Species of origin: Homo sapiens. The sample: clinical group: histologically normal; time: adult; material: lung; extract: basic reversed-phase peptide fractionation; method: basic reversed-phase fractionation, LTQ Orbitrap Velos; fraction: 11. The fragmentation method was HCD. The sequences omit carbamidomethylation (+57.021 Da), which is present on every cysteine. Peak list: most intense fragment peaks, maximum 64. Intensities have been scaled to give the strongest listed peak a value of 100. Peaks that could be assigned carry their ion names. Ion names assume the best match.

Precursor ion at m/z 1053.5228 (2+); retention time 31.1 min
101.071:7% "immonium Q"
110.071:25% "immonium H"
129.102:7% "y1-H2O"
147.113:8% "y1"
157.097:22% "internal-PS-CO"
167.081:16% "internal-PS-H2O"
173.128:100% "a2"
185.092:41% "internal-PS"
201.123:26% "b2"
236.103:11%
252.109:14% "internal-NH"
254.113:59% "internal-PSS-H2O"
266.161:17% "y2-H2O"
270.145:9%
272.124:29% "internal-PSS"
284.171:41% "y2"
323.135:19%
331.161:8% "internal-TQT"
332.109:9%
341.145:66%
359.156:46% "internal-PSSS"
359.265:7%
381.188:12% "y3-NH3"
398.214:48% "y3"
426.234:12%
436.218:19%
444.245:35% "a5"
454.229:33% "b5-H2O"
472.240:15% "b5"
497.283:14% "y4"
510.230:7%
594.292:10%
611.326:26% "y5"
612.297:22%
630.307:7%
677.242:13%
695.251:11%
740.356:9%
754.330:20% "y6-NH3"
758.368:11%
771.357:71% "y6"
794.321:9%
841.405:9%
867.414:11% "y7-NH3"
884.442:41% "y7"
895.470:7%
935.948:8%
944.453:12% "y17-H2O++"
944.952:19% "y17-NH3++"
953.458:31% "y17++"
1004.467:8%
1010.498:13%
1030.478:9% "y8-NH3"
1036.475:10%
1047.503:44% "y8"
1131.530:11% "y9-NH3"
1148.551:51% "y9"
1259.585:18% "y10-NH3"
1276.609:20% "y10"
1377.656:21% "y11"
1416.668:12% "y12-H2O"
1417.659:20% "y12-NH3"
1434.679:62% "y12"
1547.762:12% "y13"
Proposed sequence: TVPSSSLGTQTYICNVNHK
Confidence: confident, 99%
Not ruled out: none found
Molecular formula: C89H144N26O31S
Calculated mass: 2105.0212 Da
Bond coverage: 15 of 18
Order not shown by the fragments: T1-V2, P3-S5